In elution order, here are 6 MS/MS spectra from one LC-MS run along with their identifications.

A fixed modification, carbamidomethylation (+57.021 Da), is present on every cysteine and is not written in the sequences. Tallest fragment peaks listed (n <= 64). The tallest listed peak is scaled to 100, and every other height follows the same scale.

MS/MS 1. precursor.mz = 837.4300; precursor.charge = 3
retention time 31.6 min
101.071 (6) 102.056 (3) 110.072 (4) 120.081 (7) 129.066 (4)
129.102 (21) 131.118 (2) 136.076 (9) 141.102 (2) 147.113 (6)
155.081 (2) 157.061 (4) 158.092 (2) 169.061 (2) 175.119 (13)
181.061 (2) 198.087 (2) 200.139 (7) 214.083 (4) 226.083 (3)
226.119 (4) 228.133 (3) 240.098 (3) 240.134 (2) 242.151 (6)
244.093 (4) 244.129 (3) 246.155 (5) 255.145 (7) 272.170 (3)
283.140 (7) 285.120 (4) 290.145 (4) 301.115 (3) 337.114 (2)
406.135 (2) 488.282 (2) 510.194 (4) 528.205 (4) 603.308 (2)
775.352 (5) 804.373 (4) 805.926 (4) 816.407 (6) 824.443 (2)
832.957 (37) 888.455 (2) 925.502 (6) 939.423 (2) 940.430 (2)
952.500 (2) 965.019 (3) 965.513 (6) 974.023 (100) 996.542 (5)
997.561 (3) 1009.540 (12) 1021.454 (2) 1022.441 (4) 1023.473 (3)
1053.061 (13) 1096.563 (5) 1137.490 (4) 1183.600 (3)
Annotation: y1 (175.119), y2 (272.170), y10 (996.542), y17++ (832.957), y19++ (925.502), y20++ (974.023), y21++ (1009.540), y22++ (1053.061), y23++ (1096.563), y25++ (1183.600), y1-NH3 (158.092), y2-NH3 (255.145), y17-NH3++ (824.443), y20-H2O++ (965.019), y20-NH3++ (965.513), b3-H2O (214.083), b4-H2O (301.115), int PG (155.081), int QP (226.119), int GVA (228.133), int PGQ (283.140), immonium Q (101.071)
Suggested sequence: GSSSSSAPGQPSTGVARPTVSSGPVPR (probable, 90%)

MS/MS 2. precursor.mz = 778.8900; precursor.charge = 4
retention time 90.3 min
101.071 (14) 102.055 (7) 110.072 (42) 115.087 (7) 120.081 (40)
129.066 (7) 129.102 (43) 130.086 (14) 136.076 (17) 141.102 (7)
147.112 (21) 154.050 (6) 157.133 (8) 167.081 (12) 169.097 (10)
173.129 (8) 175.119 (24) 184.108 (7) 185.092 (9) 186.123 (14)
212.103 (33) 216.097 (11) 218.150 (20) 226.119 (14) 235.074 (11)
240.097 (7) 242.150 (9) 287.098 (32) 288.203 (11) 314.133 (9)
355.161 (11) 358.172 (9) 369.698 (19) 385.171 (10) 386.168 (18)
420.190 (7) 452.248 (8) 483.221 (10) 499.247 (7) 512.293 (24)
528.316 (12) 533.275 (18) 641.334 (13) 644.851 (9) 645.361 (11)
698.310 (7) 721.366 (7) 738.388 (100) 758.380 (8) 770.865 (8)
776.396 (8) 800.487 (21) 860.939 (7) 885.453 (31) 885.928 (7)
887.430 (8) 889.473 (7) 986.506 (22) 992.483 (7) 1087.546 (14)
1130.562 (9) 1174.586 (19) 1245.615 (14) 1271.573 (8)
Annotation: y1 (175.119), y2 (288.203), y5 (641.334), y6 (738.388), y6++ (369.698), y7 (885.453), y8 (986.506), y9 (1087.546), y10 (1174.586), y11 (1245.615), b4 (512.293), y6-NH3 (721.366), y14-H2O++ (770.865), b14-H2O++ (860.939), int PS-H2O (167.081), int PS (185.092), int PQ (226.119), int QL (242.150), int PSE (314.133), int PQE (355.161), int PSEA (385.171), int QEQ (386.168), int PQEQ (483.221), immonium Q (101.071), immonium E (102.055), immonium H (110.072), immonium F (120.081), immonium Y (136.076)
Suggested sequence: (+42.01)-MKLPQEQRQLPYPSEASTTFPESHLR (probable, 90%)

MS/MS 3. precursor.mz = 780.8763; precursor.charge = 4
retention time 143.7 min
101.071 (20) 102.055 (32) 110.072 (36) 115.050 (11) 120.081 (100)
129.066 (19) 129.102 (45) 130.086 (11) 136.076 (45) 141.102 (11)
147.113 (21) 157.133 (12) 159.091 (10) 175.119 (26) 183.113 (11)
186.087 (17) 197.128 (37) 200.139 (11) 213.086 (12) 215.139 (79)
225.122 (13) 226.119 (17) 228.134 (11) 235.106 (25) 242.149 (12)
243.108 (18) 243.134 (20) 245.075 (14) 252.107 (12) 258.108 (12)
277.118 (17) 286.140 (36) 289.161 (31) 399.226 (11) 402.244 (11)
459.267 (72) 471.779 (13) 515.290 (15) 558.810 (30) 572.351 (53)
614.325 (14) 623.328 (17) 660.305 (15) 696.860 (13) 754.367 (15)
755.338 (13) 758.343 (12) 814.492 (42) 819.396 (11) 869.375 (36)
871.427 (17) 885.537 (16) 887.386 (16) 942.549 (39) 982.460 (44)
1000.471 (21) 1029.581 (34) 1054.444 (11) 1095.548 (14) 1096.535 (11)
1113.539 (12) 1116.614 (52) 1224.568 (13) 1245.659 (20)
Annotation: y3 (289.161), y5 (459.267), y9 (814.492), y10 (885.537), y11 (942.549), y11++ (471.779), y12 (1029.581), y12++ (515.290), y13 (1116.614), y13++ (558.810), y14 (1245.659), y14++ (623.328), y15++ (696.860), y16++ (754.367), b2 (243.134), b7 (887.386), b8 (1000.471), b9 (1113.539), y14-H2O++ (614.325), b2-H2O (225.122), b6-H2O (755.338), b7-H2O (869.375), b8-H2O (982.460), b9-H2O (1095.548), b9-NH3 (1096.535), b10-H2O (1224.568), a1 (102.055), a2 (215.139), int GG (115.050), int GA (129.066), int GQ (186.087), int NL-CO (200.139), int NL (228.134), int GGQ (243.108), int ED (245.075), int HN (252.107), int QE (258.108), int FE (277.118), immonium Q (101.071), immonium H (110.072), immonium F (120.081), immonium Y (136.076)
Suggested sequence: EIETYHNLLEGGQEDFESSGAGKIGLGGRG (probable, 90%)

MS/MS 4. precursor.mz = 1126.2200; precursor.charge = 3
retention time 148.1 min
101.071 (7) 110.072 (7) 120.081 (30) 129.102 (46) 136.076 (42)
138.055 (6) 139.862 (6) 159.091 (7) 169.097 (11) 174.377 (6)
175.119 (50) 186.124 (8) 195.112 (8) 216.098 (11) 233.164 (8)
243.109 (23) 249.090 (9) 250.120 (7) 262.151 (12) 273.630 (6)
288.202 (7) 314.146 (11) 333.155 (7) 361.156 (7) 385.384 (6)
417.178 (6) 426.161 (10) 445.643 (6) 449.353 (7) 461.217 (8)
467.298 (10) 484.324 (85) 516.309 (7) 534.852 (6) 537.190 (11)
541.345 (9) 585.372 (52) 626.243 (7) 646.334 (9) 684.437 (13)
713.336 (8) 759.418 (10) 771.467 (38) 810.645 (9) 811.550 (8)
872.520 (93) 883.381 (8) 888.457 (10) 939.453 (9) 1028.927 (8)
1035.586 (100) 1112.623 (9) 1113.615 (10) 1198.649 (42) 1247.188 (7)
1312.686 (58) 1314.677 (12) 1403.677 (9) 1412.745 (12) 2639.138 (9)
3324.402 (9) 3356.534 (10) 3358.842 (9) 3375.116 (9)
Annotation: y1 (175.119), y2 (288.202), y4 (484.324), y5 (585.372), y6 (684.437), y7 (771.467), y8 (872.520), y9 (1035.586), y10 (1198.649), y11 (1312.686), y4-NH3 (467.298), int NT (216.098), int NQ (243.109), int NQA (314.146), int NQAF (461.217), immonium Q (101.071), immonium F (120.081), immonium Y (136.076)
Suggested sequence: (+42.01)-KNQAFIEMNTEEAANTMVNYYTSVTPVLR (probable, 90%)

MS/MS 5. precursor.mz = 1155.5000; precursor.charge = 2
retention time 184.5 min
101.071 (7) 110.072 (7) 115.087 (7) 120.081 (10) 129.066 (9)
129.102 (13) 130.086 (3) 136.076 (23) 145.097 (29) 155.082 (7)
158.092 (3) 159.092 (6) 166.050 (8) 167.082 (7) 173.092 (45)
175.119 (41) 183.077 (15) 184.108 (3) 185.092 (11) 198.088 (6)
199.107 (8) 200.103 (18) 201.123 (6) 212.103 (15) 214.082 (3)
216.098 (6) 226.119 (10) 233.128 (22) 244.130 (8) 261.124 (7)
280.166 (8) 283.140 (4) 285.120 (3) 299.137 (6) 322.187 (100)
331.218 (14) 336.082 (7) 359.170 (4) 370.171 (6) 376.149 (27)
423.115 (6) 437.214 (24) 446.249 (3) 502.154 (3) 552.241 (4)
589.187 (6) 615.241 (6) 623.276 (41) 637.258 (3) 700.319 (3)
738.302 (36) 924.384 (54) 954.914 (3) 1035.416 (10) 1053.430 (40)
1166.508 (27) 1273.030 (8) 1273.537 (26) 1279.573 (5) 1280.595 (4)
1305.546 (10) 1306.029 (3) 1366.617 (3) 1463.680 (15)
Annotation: y1 (175.119), y2 (322.187), y3 (437.214), y4 (552.241), y5 (623.276), y6 (738.302), y7 (924.384), y8 (1053.430), y9 (1166.508), y11 (1366.617), y12 (1463.680), y8-H2O (1035.416), a2 (158.092), int AG-CO (101.071), int AG (129.066), int PS-H2O (167.082), int PS (185.092), int AGS-H2O (198.088), int SL (201.123), int AGS (216.098), immonium F (120.081), immonium W (159.092)
Suggested sequence: (+43.01)-AAGSSWEDPSLLEWDADDFR (confident, 99%)

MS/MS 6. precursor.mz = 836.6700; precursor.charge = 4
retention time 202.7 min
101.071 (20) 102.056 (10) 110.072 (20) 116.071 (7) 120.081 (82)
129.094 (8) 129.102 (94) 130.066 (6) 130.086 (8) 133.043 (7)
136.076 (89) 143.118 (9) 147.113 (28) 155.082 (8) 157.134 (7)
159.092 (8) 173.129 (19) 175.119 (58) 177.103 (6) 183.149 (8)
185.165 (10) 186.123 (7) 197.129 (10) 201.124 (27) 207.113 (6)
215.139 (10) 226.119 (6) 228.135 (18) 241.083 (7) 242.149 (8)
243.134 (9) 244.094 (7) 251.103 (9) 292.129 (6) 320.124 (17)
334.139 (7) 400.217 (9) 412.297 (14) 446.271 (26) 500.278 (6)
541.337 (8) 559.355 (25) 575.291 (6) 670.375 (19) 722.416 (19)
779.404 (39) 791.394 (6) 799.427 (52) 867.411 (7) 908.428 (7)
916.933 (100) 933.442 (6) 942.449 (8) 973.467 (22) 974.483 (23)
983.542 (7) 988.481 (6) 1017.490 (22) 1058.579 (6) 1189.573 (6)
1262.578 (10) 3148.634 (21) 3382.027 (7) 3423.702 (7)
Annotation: y1 (175.119), y4 (446.271), y5 (559.355), y6 (722.416), y13++ (779.404), y15++ (916.933), y16++ (973.467), int SL-CO (173.129), int SL (201.124), int LE-CO (215.139), int LE (243.134), int DQ (244.094), immonium Q (101.071), immonium E (102.056), immonium F (120.081), immonium C(cam) (133.043), immonium Y (136.076), immonium W (159.092)
Suggested sequence: LKLEELWLDGNSLCDTFRDQSTYISAIR (probable, 90%)

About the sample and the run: Sample source (organism): Homo sapiens. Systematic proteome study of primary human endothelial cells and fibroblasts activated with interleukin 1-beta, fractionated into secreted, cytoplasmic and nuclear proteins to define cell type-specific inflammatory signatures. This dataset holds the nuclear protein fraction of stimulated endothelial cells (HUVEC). Sample details: strain: HUVEC (primary human umbilical vein endothelial cells); material: endothelial cells; treatment: interleukin 1-beta; extract: nuclear protein fraction; method: label-free DDA, Q Exactive. Dissociation method: HCD.